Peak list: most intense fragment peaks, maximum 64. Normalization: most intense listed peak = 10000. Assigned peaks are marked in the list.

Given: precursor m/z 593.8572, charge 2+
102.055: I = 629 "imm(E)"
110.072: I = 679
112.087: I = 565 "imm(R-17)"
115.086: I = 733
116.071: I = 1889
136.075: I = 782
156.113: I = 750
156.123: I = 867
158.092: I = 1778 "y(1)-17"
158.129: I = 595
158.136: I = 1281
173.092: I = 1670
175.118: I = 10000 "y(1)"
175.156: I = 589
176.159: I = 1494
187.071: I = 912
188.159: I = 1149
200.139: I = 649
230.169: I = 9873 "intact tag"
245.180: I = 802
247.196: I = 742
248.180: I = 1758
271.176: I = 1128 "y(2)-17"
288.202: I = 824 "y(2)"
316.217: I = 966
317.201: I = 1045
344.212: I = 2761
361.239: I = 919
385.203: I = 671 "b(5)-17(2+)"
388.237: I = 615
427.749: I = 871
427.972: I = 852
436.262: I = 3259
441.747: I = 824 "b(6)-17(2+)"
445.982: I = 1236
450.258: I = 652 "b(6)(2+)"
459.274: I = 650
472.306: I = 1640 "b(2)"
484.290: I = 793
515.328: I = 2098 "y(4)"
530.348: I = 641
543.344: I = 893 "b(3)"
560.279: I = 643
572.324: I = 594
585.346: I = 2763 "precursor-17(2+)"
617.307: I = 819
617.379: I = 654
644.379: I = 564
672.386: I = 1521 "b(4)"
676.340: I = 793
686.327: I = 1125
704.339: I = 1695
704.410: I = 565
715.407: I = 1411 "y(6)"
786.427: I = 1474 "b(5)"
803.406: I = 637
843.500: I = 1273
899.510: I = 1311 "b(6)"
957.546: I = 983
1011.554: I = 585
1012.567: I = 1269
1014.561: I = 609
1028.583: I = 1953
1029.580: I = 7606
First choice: NK(tmt)AENLLR (0.98)
Mods: a TMT 6/10/11-plex tag on K2
Formula: C48[13C]4H92N15[15N]O15
Theoretical neutral mass: 1185.7033 Da
Mass error: -2.9 ppm
Explained intensity: 42%
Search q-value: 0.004
Order taken from the database: N1-K2

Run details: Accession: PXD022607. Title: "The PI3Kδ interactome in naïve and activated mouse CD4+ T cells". The origin of the sample is Mus musculus. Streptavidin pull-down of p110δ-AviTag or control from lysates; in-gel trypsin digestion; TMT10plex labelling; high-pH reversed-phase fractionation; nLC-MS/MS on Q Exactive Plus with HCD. Recorded for this sample: material: CD4+ T cell blasts; extract: streptavidin affinity purification; mixed: p110δ-AviTag vs control pull-down, unstimulated vs TCR-stimulated. The protein sample was treated with trypsin for digestion. MS2 spectra: HCD, acquired on Q Exactive Plus.